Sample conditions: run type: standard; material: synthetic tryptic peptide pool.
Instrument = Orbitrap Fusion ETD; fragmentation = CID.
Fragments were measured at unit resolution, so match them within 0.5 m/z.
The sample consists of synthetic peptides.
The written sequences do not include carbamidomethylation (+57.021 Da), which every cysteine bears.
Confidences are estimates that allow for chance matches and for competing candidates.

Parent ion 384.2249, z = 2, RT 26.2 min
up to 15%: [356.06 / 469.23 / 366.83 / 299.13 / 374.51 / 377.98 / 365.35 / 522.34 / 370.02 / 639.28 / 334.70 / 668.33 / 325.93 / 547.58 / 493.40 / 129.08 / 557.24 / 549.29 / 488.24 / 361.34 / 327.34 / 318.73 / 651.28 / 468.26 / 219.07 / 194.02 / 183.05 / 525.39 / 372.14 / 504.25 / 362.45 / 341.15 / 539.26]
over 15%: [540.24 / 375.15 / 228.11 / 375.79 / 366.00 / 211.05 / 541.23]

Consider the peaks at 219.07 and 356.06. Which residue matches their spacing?
Taking the difference yields 136.99, in agreement with histidine (H), residue mass 137.06.

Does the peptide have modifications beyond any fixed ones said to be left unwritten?
No, none.

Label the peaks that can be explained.
y2 +SL = 219.07; y3 +H = 356.06; y4 +L = 469.23; y5 +A = 540.24; y6 +Q = 668.33; y6++ = 334.70; b2 +VQ = 228.11; b3 +A = 299.13; b5 +LH = 549.29; y5-H2O = 522.34; y6-NH3 = 651.28; b2-NH3 = 211.05; prec-H2O++ = 375.15; y5 13C = 541.23

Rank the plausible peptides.
1. VQALHSL (prob. 0.99)